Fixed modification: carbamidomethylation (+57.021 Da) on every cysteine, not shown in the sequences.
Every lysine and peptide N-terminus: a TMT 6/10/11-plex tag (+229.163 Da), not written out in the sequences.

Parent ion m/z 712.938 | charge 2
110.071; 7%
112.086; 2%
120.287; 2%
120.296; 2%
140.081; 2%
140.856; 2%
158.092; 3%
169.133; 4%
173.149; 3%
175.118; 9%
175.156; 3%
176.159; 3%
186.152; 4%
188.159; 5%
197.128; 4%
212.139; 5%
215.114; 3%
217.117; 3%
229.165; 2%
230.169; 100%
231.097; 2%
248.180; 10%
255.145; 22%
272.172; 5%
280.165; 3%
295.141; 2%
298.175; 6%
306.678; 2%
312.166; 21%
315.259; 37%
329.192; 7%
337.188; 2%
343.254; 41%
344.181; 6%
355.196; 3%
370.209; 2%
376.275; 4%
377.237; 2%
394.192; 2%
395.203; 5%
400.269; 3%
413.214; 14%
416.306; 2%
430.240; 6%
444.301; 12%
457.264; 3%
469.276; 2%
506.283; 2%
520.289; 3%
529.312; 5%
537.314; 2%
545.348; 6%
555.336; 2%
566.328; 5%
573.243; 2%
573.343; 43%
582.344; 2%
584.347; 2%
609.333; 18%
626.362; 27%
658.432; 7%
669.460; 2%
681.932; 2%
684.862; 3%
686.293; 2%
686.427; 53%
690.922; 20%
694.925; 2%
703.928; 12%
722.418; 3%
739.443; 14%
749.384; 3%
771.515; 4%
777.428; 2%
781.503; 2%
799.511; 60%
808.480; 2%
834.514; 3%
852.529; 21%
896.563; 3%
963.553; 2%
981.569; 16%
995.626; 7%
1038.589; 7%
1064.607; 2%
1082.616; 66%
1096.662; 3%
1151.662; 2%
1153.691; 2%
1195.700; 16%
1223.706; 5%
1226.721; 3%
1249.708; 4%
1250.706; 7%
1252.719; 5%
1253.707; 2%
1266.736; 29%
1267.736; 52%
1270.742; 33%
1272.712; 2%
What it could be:
1. ITEIIPVTGPR | almost certain
Chemical formula: C62[13C]4H114N15[15N]O18
Intensity explained: 69%
Cleavages seen: 10 of 10
Order not fixed by the main ion series: none
Ion assignments: 112.086: immonium R-NH3, 158.092: y1-NH3, 169.133: PV-CO internal, 175.118: y1, 197.128: PV internal, 230.169: tag ion, 231.097: TE internal, 255.145: y2-NH3, 272.172: y2, 280.165: PVT-H2O internal, 298.175: PVT internal, 312.166: y3-NH3, 315.259: a1, 329.192: y3, 343.254: b1, 344.181: TEI internal, 355.196: PVTG internal, 413.214: y4-NH3, 416.306: a2, 430.240: y4, 444.301: b2, 457.264: TEII internal, 529.312: y5, 545.348: a3, 555.336: b3-H2O, 573.343: b3, 609.333: y6-NH3, 626.362: y6, 658.432: a4, 686.427: b4, 703.928: precursor-H2O²⁺, 722.418: y7-NH3, 739.443: y7, 771.515: a5, 781.503: b5-H2O, 799.511: b5, 834.514: y8-H2O, 852.529: y8, 896.563: b6, 963.553: y9-H2O, 981.569: y9, 995.626: b7, 1064.607: y10-H2O, 1082.616: y10, 1153.691: b9

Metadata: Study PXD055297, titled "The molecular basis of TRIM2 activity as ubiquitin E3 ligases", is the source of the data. Species in the dataset: Homo sapiens and Mus musculus. Conditions of this sample: method: TMT isobaric labelling, high pH reversed-phase fractionation, nanoLC-MS/MS DDA; fraction: fraction 3. The proteins were cleaved with trypsin. Fragmentation | HCD.